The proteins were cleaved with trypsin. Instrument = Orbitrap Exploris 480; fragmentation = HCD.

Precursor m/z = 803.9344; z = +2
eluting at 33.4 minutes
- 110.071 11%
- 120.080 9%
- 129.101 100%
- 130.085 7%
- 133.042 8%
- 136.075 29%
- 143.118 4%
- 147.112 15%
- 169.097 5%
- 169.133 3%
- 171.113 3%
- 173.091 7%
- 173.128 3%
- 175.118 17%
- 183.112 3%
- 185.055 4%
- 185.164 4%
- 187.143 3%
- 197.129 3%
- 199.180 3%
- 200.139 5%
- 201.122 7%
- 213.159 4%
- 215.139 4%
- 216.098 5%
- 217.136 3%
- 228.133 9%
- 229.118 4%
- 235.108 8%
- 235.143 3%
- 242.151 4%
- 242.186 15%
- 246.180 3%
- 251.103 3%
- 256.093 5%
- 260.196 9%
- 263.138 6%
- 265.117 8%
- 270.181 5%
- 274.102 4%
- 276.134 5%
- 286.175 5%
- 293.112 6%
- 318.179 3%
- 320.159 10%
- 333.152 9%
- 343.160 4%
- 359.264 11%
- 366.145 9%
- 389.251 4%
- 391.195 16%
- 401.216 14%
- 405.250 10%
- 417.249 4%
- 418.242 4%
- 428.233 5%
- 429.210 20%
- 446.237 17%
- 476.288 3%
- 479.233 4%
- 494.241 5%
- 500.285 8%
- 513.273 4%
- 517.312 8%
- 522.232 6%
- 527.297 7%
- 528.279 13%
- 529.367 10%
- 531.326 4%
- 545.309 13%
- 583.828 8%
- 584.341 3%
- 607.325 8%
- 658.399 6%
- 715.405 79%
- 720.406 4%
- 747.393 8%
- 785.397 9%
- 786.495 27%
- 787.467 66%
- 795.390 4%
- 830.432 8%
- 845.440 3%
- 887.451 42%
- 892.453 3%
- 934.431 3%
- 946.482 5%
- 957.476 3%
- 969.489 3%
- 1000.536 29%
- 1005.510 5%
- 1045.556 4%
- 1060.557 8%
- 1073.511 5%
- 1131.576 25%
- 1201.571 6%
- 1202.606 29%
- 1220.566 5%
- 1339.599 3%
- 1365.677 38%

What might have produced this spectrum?
IKYAMIGDPTGALTR
Est. probability: 0.99

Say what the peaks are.
| m/z | ion |
|---|---|
| 715.405 | y7 |
| 887.451 | y9 |
| 1365.677 | y13 |
| 136.075 | immonium Y |
| 1000.536 | y10 |
| 1202.606 | y12 |
| 1131.576 | y11 |
| 175.118 | y1 |
| 242.186 | b2 |
| 405.250 | b3 |
| 366.145 | YAM internal |
| 517.312 | y5 |
| 607.325 | b5 |
| 830.432 | y8 |
| 500.285 | y5-17 |
| 747.393 | y14(2+) |
| 1201.571 | b12-17 |
| 494.241 | KYAM internal |
| 286.175 | ALT internal |
| 720.406 | b6 |
| 389.251 | y3 |
| 479.233 | YAMI internal |
| 242.151 | GAL internal |
| 892.453 | b8 |
| 476.288 | b4 |

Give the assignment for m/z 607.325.
It is b5 at m/z 607.325: the first 5 residues (IKYAM), charge 1+.

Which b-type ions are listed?
b2, b3, b4, b5, b6 and b8.

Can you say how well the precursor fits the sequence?
Calc. m/z 803.9347, error -0.4 ppm.